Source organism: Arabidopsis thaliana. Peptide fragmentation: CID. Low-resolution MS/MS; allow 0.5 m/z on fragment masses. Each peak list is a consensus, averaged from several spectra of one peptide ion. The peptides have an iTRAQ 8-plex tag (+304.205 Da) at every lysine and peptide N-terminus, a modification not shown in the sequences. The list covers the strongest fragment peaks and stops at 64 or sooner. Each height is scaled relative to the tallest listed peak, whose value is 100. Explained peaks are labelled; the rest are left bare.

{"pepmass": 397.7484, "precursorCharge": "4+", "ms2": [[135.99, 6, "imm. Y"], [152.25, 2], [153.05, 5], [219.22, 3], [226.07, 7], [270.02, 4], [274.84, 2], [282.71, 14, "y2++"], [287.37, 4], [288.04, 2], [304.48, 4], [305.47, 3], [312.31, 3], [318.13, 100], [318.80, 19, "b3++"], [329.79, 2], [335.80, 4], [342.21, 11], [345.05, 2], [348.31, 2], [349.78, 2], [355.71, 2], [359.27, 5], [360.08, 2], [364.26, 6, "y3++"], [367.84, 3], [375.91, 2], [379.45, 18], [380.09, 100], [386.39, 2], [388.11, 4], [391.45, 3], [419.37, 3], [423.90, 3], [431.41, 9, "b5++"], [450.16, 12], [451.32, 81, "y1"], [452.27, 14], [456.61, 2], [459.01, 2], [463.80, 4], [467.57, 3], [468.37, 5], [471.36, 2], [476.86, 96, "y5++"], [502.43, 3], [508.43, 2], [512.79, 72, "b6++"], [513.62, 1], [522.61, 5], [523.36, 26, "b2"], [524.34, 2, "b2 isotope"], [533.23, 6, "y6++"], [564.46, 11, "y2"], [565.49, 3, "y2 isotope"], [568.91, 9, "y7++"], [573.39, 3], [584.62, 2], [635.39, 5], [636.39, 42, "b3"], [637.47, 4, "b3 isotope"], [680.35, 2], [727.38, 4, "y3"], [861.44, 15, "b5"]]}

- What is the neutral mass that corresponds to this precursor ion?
  That works out to 1586.964 Da: (m/z − 1.00728) × 4.

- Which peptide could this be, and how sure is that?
  FALPQYLK
Reliability: near certain
Alternative assignments: none found

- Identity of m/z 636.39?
  That peak, m/z 636.39, is b3: the first 3 residues (FAL), charge 1+.

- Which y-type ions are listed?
  y1, y2, y3, y5, y6 and y7.

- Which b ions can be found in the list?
  b2, b3, b5 and b6.